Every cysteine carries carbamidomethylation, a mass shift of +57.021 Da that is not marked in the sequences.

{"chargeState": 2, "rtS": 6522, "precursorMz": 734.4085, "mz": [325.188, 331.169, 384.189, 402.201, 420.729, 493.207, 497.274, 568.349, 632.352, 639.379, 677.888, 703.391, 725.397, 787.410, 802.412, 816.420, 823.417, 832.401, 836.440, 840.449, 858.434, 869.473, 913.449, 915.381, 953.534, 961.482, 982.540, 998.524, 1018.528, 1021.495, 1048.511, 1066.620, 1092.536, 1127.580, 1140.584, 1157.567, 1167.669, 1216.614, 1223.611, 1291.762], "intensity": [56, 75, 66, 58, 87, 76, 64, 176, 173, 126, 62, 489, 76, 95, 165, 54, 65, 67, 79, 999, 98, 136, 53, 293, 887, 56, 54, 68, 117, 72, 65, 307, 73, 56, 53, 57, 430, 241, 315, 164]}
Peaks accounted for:
| m/z | ion |
|---|---|
| 384.19 | b4-18 |
| 402.20 | b4 |
| 420.73 | y7^2 |
| 497.27 | b5-18 |
| 632.35 | y5 |
| 703.39 | y6 |
| 823.42 | y7-17 |
| 840.45 | y7 |
| 953.53 | y8 |
| 1066.62 | y9 |
| 1167.67 | y10 |
Best candidate: ATQTLLHAATVWR [firm, 99%]
PTMs: none
Elemental formula: C66H106N20O18
Mass error: +2.1 ppm
Bond coverage: 6 of 12
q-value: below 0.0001
From protein: PUL domain-containing protein (BN1205_081990, B9QEZ9)
Location: 390-402
Organism: Toxoplasma gondii
Precursor neutral mass: 1466.802 Da

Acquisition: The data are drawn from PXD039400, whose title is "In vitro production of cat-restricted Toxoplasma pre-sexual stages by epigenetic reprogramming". The study covers Homo sapiens and Toxoplasma gondii RH. The sample: strain: RH AP2XII-1 mAID / AP2XI-2 mAID; material: infected human foreskin fibroblast cells; genotype: AP2XII-1 and AP2XI-2 conditional double knockdown (auxin-inducible degron); treatment: indole-3-acetic acid (AP2 depletion); time: 48 h; medium: DMEM with 10% fetal bovine serum. The peptides come from proteins digested with trypsin. The measurements were made on Q Exactive HF.